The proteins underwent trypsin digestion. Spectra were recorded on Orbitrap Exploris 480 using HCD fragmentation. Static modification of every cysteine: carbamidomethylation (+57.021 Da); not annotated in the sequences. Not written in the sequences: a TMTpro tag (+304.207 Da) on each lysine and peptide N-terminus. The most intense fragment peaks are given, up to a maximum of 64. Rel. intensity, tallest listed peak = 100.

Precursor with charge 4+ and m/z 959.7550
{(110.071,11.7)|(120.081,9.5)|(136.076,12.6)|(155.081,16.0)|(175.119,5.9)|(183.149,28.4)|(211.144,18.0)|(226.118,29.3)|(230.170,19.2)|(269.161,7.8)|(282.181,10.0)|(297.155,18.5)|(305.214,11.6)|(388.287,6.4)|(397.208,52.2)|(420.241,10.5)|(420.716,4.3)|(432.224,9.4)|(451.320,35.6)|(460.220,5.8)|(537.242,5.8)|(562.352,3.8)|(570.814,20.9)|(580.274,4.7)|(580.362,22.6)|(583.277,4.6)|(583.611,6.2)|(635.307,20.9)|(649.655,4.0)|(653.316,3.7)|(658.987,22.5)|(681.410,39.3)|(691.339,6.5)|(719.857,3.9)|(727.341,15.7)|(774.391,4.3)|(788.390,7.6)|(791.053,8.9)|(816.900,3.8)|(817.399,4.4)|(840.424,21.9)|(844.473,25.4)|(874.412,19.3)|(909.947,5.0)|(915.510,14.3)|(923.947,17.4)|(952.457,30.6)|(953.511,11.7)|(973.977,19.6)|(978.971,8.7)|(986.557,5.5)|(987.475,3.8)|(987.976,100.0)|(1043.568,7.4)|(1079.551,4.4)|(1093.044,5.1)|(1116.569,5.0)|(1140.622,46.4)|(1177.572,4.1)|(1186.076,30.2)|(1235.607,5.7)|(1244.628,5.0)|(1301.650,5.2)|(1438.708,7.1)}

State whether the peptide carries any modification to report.
Modifications to report: none.

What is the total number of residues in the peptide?
The peptide is 30 residues long.

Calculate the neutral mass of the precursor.
Multiplying (m/z − 1.00728) by 4 gives a neutral mass of 3834.991 Da.

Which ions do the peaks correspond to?
b15++ (987.98); int. PIAD (397.21); y8 (1140.62); y3 (681.41); y1 (451.32); b14++ (952.46); b19++ (1186.08); int. GAP (226.12); int. PI-CO (183.15); y4 (844.47); y2 (580.36); b15+++ (658.99); b4 (840.42); y8++ (570.81); b14+++ (635.31); b12++ (874.41); int. PGAA (297.16); int. PI (211.14); b13++ (923.95); int. PG (155.08); b3 (727.34); y5 (915.51); immonium Y (136.08); immonium H (110.07); b5 (953.51); intact tag (305.21); b1 (420.24); int. API (282.18); immonium F (120.08); b19+++ (791.05); b15-H2O++ (978.97); b10++ (788.39); y7 (1043.57); b9 (1438.71); b16+++ (691.34); b12+++ M+1 (583.61); int. PGAAY (460.22); b20++ (1235.61); b8 (1301.65); b17++ (1093.04); b6 (1116.57); b7 (1244.63); b2 (580.27); b12+++ (583.28); b11++ M+1 (817.40); b19-NH3++ (1177.57); b9++ (719.86); y2-H2O (562.35); b11++ (816.90)

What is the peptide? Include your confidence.
DCFIIYQGHHGDVGAPIADVILPGAAYTEK 99%